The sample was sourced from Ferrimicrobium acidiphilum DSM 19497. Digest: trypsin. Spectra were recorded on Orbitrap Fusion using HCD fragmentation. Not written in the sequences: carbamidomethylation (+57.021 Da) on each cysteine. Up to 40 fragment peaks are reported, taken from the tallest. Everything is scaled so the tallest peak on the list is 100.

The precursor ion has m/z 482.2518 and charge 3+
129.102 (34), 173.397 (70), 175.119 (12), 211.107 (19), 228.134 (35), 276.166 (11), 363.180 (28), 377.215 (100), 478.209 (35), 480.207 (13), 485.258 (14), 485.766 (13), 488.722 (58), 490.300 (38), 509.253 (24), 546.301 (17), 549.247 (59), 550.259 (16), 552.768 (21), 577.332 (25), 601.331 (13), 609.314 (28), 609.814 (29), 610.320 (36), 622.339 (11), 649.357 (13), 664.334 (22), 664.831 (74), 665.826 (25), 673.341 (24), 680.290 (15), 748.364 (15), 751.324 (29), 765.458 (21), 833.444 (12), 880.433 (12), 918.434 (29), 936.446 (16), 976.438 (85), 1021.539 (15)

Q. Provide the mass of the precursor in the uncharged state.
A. Neutral mass: 1443.734 Da; formula: (m/z − 1.00728) × 3.

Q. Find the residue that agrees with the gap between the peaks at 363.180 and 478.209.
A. A difference of 115.029 is observed; it matches asparagine (N) with deamidation, residue mass 115.027.

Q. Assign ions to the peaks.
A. 175.119 y1, 211.107 b2-NH3, 228.134 b2, 363.180 y3, 478.209 y4, 480.207 y9-NH3++, 488.722 y9++, 549.247 y5, 552.768 y10++, 609.314 y11++, 609.814 y11++ M+1, 610.320 y11++ M+2, 664.831 y12-NH3++, 673.341 y12++, 680.290 y6, 751.324 y7, 765.458 b7, 976.438 y9

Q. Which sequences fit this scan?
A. VQLKPQAMAN[+0.9840]GMR
Confidence: very strong

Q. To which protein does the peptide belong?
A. Hyaluronan synthase (hyaD2, A0A0D8FWF3), residues 370 to 382.